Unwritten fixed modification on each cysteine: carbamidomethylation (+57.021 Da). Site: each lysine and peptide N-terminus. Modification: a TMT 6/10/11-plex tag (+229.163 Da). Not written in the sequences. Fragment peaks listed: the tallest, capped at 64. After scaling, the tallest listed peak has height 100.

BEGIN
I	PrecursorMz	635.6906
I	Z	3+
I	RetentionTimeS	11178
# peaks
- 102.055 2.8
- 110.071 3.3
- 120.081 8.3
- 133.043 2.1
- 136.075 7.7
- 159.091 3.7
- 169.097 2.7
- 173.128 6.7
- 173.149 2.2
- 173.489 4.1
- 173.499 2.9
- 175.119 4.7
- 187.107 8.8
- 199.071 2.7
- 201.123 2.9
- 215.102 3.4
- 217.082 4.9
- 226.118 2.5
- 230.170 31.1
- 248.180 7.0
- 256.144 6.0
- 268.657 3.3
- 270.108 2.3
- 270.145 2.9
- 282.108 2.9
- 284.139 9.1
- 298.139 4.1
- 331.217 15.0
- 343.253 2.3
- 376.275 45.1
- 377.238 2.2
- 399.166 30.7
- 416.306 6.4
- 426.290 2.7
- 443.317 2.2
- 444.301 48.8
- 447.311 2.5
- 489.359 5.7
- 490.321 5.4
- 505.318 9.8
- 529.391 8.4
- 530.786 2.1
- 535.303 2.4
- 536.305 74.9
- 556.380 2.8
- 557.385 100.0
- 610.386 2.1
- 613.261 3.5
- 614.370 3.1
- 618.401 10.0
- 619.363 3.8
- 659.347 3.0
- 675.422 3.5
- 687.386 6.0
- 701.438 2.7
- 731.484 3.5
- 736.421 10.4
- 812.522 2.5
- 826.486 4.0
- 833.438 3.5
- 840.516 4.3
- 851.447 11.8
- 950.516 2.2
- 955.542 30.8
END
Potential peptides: {"TIIPWDVDTVCK": 0.99}
Modifications: only the fixed ones; Chemical formula: C81[13C]8H143N17[15N]2O24S; Error: +0.9 ppm; Share of listed intensity explained: 78%; Bond coverage: 9 of 11; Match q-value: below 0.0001; Precursor neutral mass: 1904.050 Da; Residues the ladder does not order: P4-W5, T9-V10
Annotation: 133.04 -> Imm-C(cam); 159.09 -> Imm-W; 173.13 -> int(TV-CO); 187.11 -> int(DV-CO); 199.07 -> int(DT-H2O); 201.12 -> int(TV); 215.10 -> int(DV); 217.08 -> int(DT); 230.17 -> tag ion; 256.14 -> int(PW-CO); 268.66 -> y2^2+; 284.14 -> int(PW); 331.22 -> b1; 376.28 -> y1; 399.17 -> int(PWD); 416.31 -> a2; 426.29 -> b2-H2O; 444.30 -> b2; 529.39 -> a3; 536.31 -> y2; 557.39 -> b3; 613.26 -> int(PWDVD); 736.42 -> y4; 812.52 -> a5; 833.44 -> y5-H2O; 840.52 -> b5; 851.45 -> y5; 950.52 -> y6; 955.54 -> b6

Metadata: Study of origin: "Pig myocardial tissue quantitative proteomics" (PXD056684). The sample was taken from Sus scrofa domesticus. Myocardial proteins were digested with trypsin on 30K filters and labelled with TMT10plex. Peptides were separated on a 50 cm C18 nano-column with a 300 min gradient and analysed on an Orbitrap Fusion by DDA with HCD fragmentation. Sample details: strain: Large White; material: myocardial tissue. The digest was prepared with trypsin. How were the spectra acquired? On Orbitrap Fusion, using HCD.